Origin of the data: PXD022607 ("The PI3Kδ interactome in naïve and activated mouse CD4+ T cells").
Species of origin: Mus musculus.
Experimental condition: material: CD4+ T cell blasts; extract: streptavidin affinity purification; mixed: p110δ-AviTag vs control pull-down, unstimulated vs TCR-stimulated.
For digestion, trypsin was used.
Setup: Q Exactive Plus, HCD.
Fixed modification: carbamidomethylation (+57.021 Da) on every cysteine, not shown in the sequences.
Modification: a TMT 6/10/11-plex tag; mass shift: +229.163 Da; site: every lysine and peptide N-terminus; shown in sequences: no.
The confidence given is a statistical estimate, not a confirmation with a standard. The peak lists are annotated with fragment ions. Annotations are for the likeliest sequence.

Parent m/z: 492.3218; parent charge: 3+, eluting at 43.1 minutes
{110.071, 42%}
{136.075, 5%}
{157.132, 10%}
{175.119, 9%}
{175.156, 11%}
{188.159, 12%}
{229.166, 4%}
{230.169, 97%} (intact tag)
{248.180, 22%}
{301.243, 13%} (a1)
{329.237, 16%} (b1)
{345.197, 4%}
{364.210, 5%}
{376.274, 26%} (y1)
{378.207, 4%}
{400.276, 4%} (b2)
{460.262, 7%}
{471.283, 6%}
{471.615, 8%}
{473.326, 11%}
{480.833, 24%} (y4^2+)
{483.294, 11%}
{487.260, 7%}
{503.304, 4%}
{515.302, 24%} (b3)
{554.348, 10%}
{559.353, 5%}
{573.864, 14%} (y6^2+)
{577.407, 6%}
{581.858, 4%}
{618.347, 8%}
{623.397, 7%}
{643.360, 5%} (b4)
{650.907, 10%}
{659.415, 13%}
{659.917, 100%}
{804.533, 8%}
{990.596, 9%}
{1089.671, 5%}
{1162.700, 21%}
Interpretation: VADQVKK
Assignment confidence: confident
Other possibilities: none in contention
Monoisotopic mass: 1473.9487 Da; Mass error: -3.5 ppm; Intensity explained: 37%; Bonds covered: 5 of 6; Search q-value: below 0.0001; Measured neutral mass: 1473.944 Da; Residues the ladder does not order: V5-K6